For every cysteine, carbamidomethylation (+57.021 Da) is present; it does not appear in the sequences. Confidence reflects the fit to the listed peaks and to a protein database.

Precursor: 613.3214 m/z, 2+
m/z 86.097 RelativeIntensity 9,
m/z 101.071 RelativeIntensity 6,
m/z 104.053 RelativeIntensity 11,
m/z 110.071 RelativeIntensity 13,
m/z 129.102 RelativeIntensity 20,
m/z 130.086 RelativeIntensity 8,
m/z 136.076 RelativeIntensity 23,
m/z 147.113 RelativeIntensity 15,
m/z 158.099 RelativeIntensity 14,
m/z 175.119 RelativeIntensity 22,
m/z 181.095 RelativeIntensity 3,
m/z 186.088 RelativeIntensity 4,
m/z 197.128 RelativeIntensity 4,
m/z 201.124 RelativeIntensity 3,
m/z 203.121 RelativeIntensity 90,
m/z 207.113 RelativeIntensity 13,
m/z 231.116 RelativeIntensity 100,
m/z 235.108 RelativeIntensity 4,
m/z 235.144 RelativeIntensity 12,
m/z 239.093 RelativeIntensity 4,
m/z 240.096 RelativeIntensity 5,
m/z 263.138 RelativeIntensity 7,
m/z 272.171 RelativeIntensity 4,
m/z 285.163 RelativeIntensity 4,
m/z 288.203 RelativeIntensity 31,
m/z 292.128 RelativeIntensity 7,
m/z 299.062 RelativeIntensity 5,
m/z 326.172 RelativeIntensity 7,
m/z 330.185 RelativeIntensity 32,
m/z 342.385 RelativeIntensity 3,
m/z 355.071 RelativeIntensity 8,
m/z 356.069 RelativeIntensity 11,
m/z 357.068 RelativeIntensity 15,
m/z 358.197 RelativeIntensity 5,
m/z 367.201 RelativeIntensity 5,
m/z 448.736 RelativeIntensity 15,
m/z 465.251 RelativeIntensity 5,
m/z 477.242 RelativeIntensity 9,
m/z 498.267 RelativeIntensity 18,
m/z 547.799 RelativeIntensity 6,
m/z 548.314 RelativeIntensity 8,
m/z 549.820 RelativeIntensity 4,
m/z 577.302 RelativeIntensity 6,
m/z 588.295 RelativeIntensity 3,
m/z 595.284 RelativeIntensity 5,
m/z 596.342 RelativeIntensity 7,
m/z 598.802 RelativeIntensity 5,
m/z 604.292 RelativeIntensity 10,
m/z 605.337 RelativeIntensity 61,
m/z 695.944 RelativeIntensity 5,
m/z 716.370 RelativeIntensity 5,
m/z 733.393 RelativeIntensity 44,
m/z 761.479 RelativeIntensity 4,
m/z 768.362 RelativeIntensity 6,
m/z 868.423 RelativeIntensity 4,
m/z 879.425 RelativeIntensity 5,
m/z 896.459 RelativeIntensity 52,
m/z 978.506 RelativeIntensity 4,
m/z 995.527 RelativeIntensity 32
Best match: MVVYQGGTSRK, 0.99
Chemical formula: C52H88N16O16S | Cleavages seen: 7 of 10 | Species: Mus musculus | Neutral mass: 1224.628 Da | Order taken from the database: G7-R10
Identified fragments:
101.071: imm(Q)
104.053: imm(M)
129.102: y1-H2O
130.086: y1-NH3
136.076: imm(Y)
147.113: y1
186.088: int. QG
203.121: a2
231.116: b2
235.144: int. VY-CO
263.138: int. VY
292.128: int. YQ
330.185: b3
358.197: y7-H2O++
367.201: y7++
448.736: y8++
498.267: y9++
547.799: y10++
548.314: y5
605.337: y6
716.370: y7-NH3
733.393: y7
879.425: y8-NH3
896.459: y8
978.506: y9-NH3
995.527: y9

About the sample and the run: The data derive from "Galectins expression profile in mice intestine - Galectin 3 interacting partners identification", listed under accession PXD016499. Sample species: Mus musculus. Sample details: strain: C57BL/6; material: jejunum enterocytes. Enzyme: trypsin. Peptides were fragmented with HCD.